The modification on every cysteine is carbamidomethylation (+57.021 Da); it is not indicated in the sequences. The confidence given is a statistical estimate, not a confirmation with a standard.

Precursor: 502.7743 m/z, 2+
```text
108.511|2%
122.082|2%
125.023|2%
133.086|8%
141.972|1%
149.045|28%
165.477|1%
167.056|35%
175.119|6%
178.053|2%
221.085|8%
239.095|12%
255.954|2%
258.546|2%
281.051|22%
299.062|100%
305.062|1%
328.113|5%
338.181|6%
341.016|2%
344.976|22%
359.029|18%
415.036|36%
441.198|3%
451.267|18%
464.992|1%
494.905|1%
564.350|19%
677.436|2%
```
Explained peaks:
y1 +R	175.119
y2 +Y	338.181
y3 +L	451.267
y4 +I	564.350
y5 +I	677.436
b3 +(-17.03)-QSE	328.113
b4 +I	441.198
Peptide: (-17.03)-QSEIILYR (confident)
PTMs: cyclisation to pyroglutamate on the N-terminus
Precursor error: +0.2 ppm
Bonds covered: 5 of 7
Protein match: Vacuolar protein sorting-associated protein (BJF96_g2286, A0A366NDL5)
Residues: 285-292
Neutral mass: 1003.534 Da
Order not shown by the fragments: Q1-E3

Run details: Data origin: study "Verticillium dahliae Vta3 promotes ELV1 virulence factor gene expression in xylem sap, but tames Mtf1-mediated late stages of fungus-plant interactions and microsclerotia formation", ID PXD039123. This sample is of Verticillium dahliae JR2 origin. The sample: strain: JR2; material: mycelium; medium: potato dextrose medium; time: 5 days growth; extract: GFP-Trap pull-down eluate. Proteins were subjected to digestion with trypsin. Mass spectrometer used: Q Exactive HF. Processing: isotope clusters collapsed and converted to charge 1; other peaks left as measured.